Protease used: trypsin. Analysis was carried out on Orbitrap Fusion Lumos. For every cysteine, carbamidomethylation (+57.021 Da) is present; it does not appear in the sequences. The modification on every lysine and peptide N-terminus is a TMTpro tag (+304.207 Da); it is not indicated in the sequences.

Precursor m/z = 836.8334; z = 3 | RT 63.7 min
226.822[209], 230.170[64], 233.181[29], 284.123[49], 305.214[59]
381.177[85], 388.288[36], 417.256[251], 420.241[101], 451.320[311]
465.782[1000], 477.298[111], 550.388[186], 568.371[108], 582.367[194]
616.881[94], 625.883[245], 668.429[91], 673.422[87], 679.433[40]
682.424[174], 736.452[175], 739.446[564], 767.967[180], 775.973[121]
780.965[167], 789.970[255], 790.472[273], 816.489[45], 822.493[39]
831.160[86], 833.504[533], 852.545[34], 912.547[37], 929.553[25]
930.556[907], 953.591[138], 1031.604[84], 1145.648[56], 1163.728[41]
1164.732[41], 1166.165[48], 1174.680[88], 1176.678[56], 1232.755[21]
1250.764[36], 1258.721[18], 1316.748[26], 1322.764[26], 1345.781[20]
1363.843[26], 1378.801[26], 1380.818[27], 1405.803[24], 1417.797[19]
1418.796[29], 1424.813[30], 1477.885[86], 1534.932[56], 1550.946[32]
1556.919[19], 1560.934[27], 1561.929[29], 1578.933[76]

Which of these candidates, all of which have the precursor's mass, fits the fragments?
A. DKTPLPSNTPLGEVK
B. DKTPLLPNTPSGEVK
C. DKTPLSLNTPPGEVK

C
b and y ions matched in the spectrum: 11 for A, 11 for B and 25 for C.

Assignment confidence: 0.99
Assignments: y1+ 451.320; y2+ 550.388; y3+ 679.433; y4+ 736.452; y5+ 833.504; y5++ 417.256; y6+ 930.556; y6++ 465.782; y7+ 1031.604; y8+ 1145.648; y9+ 1258.721; b1+ 420.241; b2+ 852.545; b3+ 953.591; b3++ 477.298; b5+ 1163.728; b5++ 582.367; b6+ 1250.764; b6++ 625.883; b7+ 1363.843; b7++ 682.424; b8+ 1477.885; b8++ 739.446; b9+ 1578.933; b9++ 789.970; y6-H2O+ 912.547; b6-H2O+ 1232.755; b6-H2O++ 616.881; b7-H2O++ 673.422; b9-H2O+ 1560.934; b9-H2O++ 780.965; a9+ 1550.946; parent-NH3+++ 831.160; internal PGE 284.123; internal PPGE 381.177; intact tag 305.214; b9++ isotope 790.472; b5+ isotope 1164.732; b9-H2O+ isotope 1561.929